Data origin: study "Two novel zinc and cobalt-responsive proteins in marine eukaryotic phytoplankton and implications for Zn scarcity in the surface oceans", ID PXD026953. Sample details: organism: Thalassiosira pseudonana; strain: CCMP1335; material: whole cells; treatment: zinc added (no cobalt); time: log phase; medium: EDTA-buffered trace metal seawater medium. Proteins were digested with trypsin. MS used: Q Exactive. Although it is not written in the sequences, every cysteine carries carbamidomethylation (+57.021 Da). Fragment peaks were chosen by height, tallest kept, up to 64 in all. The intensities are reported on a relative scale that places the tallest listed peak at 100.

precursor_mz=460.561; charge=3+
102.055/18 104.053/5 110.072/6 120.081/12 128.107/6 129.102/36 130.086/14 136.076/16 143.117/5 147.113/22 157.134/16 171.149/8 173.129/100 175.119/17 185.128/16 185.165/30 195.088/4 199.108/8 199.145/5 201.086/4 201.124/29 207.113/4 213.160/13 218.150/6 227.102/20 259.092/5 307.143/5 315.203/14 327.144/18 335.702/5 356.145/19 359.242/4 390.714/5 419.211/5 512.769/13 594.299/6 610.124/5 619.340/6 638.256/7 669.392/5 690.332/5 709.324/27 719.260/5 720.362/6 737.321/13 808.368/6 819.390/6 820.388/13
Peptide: PEEPEEPKEPAK
Confidence: 0.99
PTMs: none
Molecular formula: C60H94N14O23
Theoretical neutral mass: 1378.6616 Da
Matched intensity: 34%
Bond coverage: 6 of 11
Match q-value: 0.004
Protein: ATP-dependent Clp protease proteolytic subunit (THAPSDRAFT_1738, B8BRT2)
Precursor neutral mass: 1378.661 Da
Peptide ends: one end was not made by the enzyme
Residues whose order the peaks leave open: P1-E2, P4-E6, P7-E9
Fragment matches: 102.055 E immonium; 129.102 y1-H2O; 130.086 y1-NH3; 147.113 y1; 199.108 a2; 201.124 y2-NH3; 218.150 y2; 227.102 b2; 315.203 y3; 356.145 b3; 390.714 y7-H2O^2+; 512.769 y9^2+; 669.392 y6